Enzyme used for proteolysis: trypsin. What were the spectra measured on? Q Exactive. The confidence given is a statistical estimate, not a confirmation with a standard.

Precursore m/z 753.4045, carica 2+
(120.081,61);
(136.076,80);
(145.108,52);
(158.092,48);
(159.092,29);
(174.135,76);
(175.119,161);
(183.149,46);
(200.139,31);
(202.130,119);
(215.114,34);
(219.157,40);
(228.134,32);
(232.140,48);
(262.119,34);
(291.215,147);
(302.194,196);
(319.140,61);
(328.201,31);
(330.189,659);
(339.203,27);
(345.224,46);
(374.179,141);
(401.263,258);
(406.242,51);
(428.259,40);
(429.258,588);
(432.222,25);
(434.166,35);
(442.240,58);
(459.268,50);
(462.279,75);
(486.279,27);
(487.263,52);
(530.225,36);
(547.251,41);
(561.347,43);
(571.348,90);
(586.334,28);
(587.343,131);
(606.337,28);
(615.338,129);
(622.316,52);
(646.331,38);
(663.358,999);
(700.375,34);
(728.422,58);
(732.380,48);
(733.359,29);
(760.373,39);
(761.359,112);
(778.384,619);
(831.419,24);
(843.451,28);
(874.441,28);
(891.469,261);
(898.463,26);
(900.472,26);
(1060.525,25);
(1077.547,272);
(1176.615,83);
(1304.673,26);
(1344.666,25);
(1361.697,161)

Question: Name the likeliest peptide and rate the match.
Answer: [iTRAQ4plex]-GQVWIN[Deamidated]GFNLGR, confident, 99%

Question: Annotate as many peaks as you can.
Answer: imm(F) 120.081; tag ion 145.108; y1-NH3 158.092; imm(W) 159.092; a1 174.135; y1 175.119; internal QV-CO 200.139; b1 202.130; y2-NH3 215.114; internal QV 228.134; y2 232.140; internal FN 262.119; a2 302.194; internal GFN 319.140; y3-NH3 328.201; b2 330.189; y3 345.224; a3 401.263; b3 429.258; internal GFNL 432.222; internal N[Deamidated]GFN 434.166; y4-NH3 442.240; y4 459.268; a4 587.343; y5 606.337; b4 615.338; y6-NH3 646.331; y6 663.358; b5 728.422; y7-NH3 761.359; y7 778.384; b6 843.451; y8-NH3 874.441; y8 891.469; b7 900.472; y9-NH3 1060.525; y9 1077.547; y10 1176.615; y11 1304.673

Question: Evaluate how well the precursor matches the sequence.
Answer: A theoretical m/z of 753.4027 puts the error at +2.4 ppm.

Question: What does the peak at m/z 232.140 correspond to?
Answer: The annotation at m/z 232.140 is y2, which stands for the last 2 residues (GR), charge 1+.

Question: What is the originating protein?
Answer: Beta-galactosidase-1-like protein (Glb1l, Q8VC60), residues 560 to 571; number of other genes with the same peptide: 1.

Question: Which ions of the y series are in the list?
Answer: y1, y2, y3, y4, y5, y6, y7, y8, y9, y10 and y11.